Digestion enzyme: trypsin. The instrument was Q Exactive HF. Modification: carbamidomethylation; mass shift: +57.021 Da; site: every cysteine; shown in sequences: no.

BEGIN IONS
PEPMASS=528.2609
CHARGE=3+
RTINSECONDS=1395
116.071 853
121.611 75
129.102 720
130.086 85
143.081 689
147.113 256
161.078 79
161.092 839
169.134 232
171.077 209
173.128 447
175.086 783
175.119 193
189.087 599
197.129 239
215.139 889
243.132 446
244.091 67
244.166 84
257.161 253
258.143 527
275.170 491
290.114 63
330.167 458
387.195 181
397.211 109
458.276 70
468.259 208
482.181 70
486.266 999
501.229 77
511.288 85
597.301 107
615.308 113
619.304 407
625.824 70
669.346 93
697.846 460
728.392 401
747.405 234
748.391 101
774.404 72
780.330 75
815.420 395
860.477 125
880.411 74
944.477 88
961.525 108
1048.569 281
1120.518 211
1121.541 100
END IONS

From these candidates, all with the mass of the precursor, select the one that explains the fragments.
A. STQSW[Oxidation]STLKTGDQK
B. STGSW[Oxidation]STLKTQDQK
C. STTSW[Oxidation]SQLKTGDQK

(B)

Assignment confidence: 90%
Marked peaks: 147.113 is y(1), 275.170 is y(2), 619.304 is y(5), 747.405 is y(6), 860.477 is y(7), 961.525 is y(8), 1048.569 is y(9), 625.824 is y(10)++, 669.346 is y(11)++, 697.846 is y(12)++, 189.087 is b(2), 597.301 is b(11)++, 129.102 is y(1)-H2O, 130.086 is y(1)-NH3, 257.161 is y(2)-H2O, 258.143 is y(2)-NH3, 501.229 is y(4)-NH3, 171.077 is b(2)-H2O, 161.092 is a(2)